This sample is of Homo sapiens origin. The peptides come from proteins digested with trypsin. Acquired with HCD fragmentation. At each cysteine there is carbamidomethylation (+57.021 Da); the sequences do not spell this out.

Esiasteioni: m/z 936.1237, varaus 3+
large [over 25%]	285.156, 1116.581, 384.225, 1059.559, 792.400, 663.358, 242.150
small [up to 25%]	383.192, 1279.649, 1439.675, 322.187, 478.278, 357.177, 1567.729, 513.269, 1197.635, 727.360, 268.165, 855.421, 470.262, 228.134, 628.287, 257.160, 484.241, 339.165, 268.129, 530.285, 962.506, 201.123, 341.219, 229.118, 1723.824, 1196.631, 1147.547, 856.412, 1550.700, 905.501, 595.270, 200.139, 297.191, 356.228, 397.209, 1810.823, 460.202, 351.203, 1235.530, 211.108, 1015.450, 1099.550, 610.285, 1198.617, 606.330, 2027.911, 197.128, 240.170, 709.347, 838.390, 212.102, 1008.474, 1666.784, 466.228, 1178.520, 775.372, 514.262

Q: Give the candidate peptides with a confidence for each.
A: (carb)-LQVEPAVDTSGVQCYGPGIEGQGVFR, secure

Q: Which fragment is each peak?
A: [(200.139, "int QV-CO"), (201.123, "int VE-CO"), (211.108, "int VE-H2O"), (212.102, "int GPG"), (228.134, "int QV"), (229.118, "int VE"), (257.160, "a2"), (268.129, "b2-NH3"), (268.165, "int PAV"), (285.156, "b2"), (322.187, "y2"), (339.165, "int QVE-H2O"), (356.228, "a3"), (357.177, "int QVE"), (383.192, "int PAVD"), (384.225, "b3"), (397.209, "int VEPA"), (478.278, "y4"), (484.241, "int PAVDT"), (513.269, "b4"), (530.285, "y10^2"), (606.330, "y5"), (663.358, "y6"), (775.372, "y7-NH3"), (792.400, "y7"), (962.506, "y9"), (1059.559, "y10"), (1099.550, "y11-NH3"), (1116.581, "y11"), (1147.547, "y22^2"), (1279.649, "y12"), (1439.675, "y13"), (1550.700, "y14-NH3"), (1567.729, "y14"), (1723.824, "y16")]